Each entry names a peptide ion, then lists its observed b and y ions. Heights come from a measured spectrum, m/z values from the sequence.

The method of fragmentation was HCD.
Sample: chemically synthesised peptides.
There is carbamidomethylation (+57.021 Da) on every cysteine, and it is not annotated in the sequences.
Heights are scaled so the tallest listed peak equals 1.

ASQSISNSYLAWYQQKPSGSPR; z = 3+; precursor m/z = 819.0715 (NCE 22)
374.167: 0.143 [b4+];
487.251: 0.143 [b5+];
574.283: 0.095 [b6+];
600.310: 0.048 [y6+];
667.336: 0.095 [y11++];
702.855: 0.048 [y12++];
759.397: 0.048 [y13++];
840.928: 0.095 [y14++];
884.444: 0.095 [y15++];
941.466: 0.190 [y16++];
976.979: 0.048 [b17++];
984.982: 1.000 [y17++];
1041.524: 0.238 [y18++];
1085.040: 0.428 [y19++]

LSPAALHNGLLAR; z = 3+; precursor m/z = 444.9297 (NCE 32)
175.119: 0.200 [y1+];
201.123: 0.380 [b2+];
246.156: 0.120 [y2+];
359.240: 0.330 [y3+];
390.727: 0.760 [y7++];
440.250: 0.030 [b5+];
447.269: 0.280 [y8++];
472.324: 0.100 [y4+];
482.788: 0.430 [y9++];
518.307: 0.890 [y10++];
529.346: 0.530 [y5+];
566.833: 0.780 [y11++];
610.349: 0.140 [y12++];
643.389: 1.000 [y6+];
780.448: 0.900 [y7+];
861.458: 0.020 [b9+];
893.532: 0.250 [y8+];
964.569: 0.190 [y9+];
1035.606: 0.120 [y10+]

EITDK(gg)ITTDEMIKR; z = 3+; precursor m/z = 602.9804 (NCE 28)
175.119: 0.110 [y1+];
243.134: 0.150 [b2+];
303.214: 0.060 [y2+];
338.694: 0.100 [y5++];
396.208: 0.050 [y6++];
416.298: 0.080 [y3+];
446.731: 0.140 [y7++];
497.255: 0.310 [y8++];
547.338: 0.110 [y4+];
553.797: 0.220 [y9++];
674.866: 0.220 [y10++];
676.381: 0.140 [y5+];
732.380: 0.300 [y11++];
782.904: 1.000 [y12++];
791.408: 0.190 [y6+];
839.446: 0.040 [y13++];
892.456: 0.230 [y7+];
993.503: 0.290 [y8+];
1106.587: 0.110 [y9+]